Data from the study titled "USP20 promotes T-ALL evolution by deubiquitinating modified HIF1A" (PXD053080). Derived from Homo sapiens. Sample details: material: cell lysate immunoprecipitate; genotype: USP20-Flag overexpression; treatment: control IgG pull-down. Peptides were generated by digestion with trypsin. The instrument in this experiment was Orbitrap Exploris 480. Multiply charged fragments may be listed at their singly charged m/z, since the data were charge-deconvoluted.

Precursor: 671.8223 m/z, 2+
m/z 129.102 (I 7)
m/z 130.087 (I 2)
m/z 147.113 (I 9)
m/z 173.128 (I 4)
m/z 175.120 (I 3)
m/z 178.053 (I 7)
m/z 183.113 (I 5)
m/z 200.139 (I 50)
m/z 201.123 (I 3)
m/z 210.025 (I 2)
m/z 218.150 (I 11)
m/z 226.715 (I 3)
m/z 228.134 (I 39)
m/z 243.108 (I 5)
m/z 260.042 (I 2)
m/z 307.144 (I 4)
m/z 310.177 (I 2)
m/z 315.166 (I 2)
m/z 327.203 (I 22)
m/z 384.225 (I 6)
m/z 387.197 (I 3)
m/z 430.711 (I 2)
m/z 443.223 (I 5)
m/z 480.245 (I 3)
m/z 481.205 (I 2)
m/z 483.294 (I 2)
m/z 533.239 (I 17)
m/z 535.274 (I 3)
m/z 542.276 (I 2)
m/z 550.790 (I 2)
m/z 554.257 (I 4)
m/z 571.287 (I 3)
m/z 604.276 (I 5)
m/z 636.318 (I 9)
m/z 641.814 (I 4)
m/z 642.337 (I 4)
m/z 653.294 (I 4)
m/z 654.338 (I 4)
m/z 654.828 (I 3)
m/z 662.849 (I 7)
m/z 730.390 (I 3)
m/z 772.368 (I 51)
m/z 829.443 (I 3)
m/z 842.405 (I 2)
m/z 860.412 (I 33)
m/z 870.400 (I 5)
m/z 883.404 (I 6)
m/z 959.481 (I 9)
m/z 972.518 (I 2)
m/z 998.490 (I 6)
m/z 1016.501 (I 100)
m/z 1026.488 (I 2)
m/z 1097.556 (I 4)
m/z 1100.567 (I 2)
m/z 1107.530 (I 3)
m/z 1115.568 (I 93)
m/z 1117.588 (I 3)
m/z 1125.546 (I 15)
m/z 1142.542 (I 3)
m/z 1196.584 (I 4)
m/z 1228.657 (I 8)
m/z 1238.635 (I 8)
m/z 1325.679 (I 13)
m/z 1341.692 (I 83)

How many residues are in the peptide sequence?
Number of residues: 12.

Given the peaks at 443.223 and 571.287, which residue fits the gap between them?
The match is glutamine (Q): gap 128.064, residue mass 128.059.

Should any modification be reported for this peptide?
Yes. Mods: carbamidomethylation on C11.

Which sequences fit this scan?
SLNQQPAAPEC[Carbamidomethyl]K (secure)

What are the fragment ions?
129.10 (y1-H2O), 130.09 (y1-NH3), 147.11 (y1), 173.13 (a2), 183.11 (b2-H2O), 201.12 (b2), 307.14 (y2), 315.17 (b3), 443.22 (b4), 533.24 (y4), 554.26 (b5-NH3), 571.29 (b5), 604.28 (y5), 772.37 (y7), 883.40 (y8-NH3)

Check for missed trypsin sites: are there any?
Zero missed sites.

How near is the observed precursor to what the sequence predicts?
That is an error of -3.5 ppm, since the calculated m/z is 671.8246.

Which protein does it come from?
THO complex subunit 6 (THOC6, Q86W42), residues 304 to 315.